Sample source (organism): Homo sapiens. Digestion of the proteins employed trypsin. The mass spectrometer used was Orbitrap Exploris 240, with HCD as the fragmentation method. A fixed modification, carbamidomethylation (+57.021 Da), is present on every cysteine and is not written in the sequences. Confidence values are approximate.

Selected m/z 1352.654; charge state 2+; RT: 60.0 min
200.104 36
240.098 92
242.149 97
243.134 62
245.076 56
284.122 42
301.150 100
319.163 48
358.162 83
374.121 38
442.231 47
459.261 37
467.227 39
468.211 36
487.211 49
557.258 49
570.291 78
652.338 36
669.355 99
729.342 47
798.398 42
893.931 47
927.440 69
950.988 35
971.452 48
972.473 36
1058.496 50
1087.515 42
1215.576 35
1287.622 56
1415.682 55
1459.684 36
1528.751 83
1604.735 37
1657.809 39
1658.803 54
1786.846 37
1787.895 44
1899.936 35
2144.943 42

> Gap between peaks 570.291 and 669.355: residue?
Measured gap 99.064 versus residue mass 99.068: a match to valine (V).

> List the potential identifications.
ALEQQVEEMKTQLEELEDELQAT (prob. 0.99)

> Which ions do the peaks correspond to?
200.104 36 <QA internal>
240.098 92 <?>
242.149 97 <QL internal>
243.134 62 <LE internal>
245.076 56 <ED internal>
284.122 42 <?>
301.150 100 <y3-H2O>
319.163 48 <y3>
358.162 83 <VEE internal>
374.121 38 <EDE internal>
442.231 47 <b4>
459.261 37 <?>
467.227 39 <?>
468.211 36 <?>
487.211 49 <?>
557.258 49 <?>
570.291 78 <b5>
652.338 36 <b6-NH3>
669.355 99 <b6>
729.342 47 <?>
798.398 42 <b7>
893.931 47 <b15²⁺>
927.440 69 <b8>
950.988 35 <?>
971.452 48 <?>
972.473 36 <?>
1058.496 50 <?>
1087.515 42 <?>
1215.576 35 <?>
1287.622 56 <b11>
1415.682 55 <b12>
1459.684 36 <?>
1528.751 83 <b13>
1604.735 37 <?>
1657.809 39 <b14>
1658.803 54 <b14 isotope>
1786.846 37 <b15>
1787.895 44 <?>
1899.936 35 <b16>
2144.943 42 <?>

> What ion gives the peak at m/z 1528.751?
m/z 1528.751 = b13; the first 13 residues (ALEQQVEEMKTQL), charge 1+.

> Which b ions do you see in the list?
b4, b5, b6, b7, b8, b11, b12, b13, b14, b15 and b16.

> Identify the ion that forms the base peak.
Assignment for m/z 301.150: y3-H2O, i.e. the last 3 residues (QAT), charge 1+ after loss of water.